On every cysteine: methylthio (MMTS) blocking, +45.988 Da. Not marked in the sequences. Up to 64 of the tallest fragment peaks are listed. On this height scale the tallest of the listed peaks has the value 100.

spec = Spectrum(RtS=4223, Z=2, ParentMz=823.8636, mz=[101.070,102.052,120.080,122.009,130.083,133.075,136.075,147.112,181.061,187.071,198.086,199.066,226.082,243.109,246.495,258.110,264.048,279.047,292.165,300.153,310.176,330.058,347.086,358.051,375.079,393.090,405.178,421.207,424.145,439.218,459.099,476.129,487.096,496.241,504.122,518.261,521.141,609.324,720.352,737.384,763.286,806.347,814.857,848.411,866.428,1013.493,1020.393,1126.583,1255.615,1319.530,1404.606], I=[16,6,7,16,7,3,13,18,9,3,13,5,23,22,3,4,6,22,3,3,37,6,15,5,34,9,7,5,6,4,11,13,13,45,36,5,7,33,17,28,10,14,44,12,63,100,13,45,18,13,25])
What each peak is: y(1) +K 147.112, y(2) +Y 310.176, y(3) +E 439.218, y(4) +G 496.241, y(5) +L 609.324, y(6) +Q 737.384, y(7) +E 866.428, y(8) +F 1013.493, y(9) +L 1126.583, y(10) +E 1255.615, y(11) +C 1404.606, b(2) +QN 243.109, b(4) +CE 521.141, y(2)-H2O 292.165, y(3)-H2O 421.207, y(6)-NH3 720.352, y(7)-H2O 848.411, b(2)-NH3 226.082, b(3)-NH3 375.079, b(4)-NH3 504.122, b(6)-H2O 763.286, b(8)-H2O 1020.393, b(11)-H2O 1319.530, a(1) 101.070, precursor-H2O^2 814.857, int. GE 187.071, int. EQ 258.110, int. NC 264.048, int. CE 279.047, int. LGE 300.153, int. NCE 393.090, int. FEQ 405.178, int. LFEQ 518.261, Imm-F 120.080, Imm-Y 136.075
Matches:
- QNCELFEQLGEYK | very high
PTMs: only the fixed ones | Formula: C71H107N17O24S2 | Calculated mass: 1645.7116 Da | Bonds covered: 11 of 12 | From protein: Albumin (ALB, P02768) | Taxon: Homo sapiens | Measured neutral mass: 1645.713 Da

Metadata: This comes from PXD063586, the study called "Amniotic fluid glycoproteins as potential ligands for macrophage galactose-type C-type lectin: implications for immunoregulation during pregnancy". This sample is of Homo sapiens origin. Experimental condition: material: amniotic fluid. Proteins were subjected to digestion with trypsin. The instrument used was Orbitrap Exploris 480.